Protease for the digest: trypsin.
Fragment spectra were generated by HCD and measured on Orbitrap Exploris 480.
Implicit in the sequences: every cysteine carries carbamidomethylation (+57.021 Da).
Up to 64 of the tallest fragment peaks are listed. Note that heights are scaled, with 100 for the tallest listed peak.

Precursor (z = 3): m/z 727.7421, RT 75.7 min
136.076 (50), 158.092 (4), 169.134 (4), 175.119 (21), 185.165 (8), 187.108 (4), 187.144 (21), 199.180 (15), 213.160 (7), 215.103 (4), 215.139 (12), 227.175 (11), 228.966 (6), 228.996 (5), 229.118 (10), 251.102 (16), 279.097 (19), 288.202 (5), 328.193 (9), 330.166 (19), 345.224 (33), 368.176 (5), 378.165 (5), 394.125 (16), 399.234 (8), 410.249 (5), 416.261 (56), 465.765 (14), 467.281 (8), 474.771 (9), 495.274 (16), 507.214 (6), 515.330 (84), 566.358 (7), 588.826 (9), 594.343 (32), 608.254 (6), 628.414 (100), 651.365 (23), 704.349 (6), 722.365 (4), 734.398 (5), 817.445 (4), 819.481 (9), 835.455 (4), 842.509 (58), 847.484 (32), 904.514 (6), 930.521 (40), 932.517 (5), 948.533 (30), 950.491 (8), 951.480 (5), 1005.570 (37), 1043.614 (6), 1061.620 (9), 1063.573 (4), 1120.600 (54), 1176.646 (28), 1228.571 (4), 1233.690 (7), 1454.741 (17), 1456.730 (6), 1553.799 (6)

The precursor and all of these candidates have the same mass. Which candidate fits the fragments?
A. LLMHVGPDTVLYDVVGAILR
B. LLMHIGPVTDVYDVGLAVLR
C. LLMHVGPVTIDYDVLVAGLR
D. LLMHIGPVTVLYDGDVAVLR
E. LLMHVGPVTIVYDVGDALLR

The answer is LLMHVGPVTIDYDVLVAGLR, option C.

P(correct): 99%
Marked peaks: 175.119: y1 | 288.202: y2 | 345.224: y3 | 416.261: y4 | 515.330: y5 | 628.414: y6 | 842.509: y8 | 1005.570: y9 | 1120.600: y10 | 1233.690: y11 | 227.175: b2 | 495.274: b4 | 594.343: b5 | 651.365: b6 | 847.484: b8 | 948.533: b9 | 474.771: b9^2 | 1061.620: b10 | 1176.646: b11 | 588.826: b11^2 | 1454.741: b13 | 1553.799: b14 | 158.092: y1-NH3 | 399.234: y4-NH3 | 835.455: y16-NH3^2 | 930.521: b9-H2O | 465.765: b9-H2O^2 | 1043.614: b10-H2O | 199.180: a2 | 467.281: a4 | 185.165: internal-VL-CO | 187.108: internal-DV-CO | 187.144: internal-TI-CO | 213.160: internal-VL | 215.103: internal-DV | 215.139: internal-TI | 229.118: internal-ID | 251.102: internal-DY-CO | 279.097: internal-DY | 330.166: internal-TID | 368.176: internal-MHV | 378.165: internal-YDV | 394.125: internal-DYD | 136.076: imm(Y)